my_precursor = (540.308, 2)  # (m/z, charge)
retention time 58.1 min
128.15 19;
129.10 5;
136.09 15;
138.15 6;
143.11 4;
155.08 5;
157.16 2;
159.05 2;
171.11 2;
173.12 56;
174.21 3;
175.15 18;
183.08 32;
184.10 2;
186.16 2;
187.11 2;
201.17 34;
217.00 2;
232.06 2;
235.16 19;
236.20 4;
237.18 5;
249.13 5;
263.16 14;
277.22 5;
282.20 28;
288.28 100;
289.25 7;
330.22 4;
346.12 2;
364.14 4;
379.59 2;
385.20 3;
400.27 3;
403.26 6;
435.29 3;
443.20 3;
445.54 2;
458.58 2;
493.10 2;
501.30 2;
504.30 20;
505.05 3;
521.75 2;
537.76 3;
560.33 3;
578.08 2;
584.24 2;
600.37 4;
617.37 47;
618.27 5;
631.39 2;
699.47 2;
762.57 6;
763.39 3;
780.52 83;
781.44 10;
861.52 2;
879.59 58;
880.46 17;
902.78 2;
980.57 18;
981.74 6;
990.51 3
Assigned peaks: Y immonium 136.09, y1-H2O 157.16, a2 173.12, y1 175.15, b2-H2O 183.08, b2 201.17, b3-H2O 282.20, y2 288.28, y3-H2O 385.20, y3 403.26, a4 435.29, y4 504.30, y5-NH3 600.37, y5 617.37, y5 M+1 618.27, y6 780.52, y6 M+1 781.44, y7-H2O 861.52, y7 879.59, y7 M+1 880.46, y8 980.57, y8 M+1 981.74
Best hit: VTVYLTDIR
Probability: 0.99
PTMs: none; Formula: C49H82N12O15; Monoisotopic mass: 1078.6023 Da; Explained intensity: 77%; Cleavages seen: 8 of 8; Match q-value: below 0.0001; Observed mass: 1078.601 Da; Order not fixed by the main ion series: none

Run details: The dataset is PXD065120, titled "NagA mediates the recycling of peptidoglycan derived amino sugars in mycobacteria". The sample was obtained from Mycolicibacterium smegmatis. Conditions of this sample: material: whole cells; medium: Middlebrook 7H9; time: mid-exponential phase (OD600 0.8); genotype: wild type. Enzyme: trypsin. The instrument used was Orbitrap Fusion. Fragment masses are of low resolution, good to about 0.5 m/z.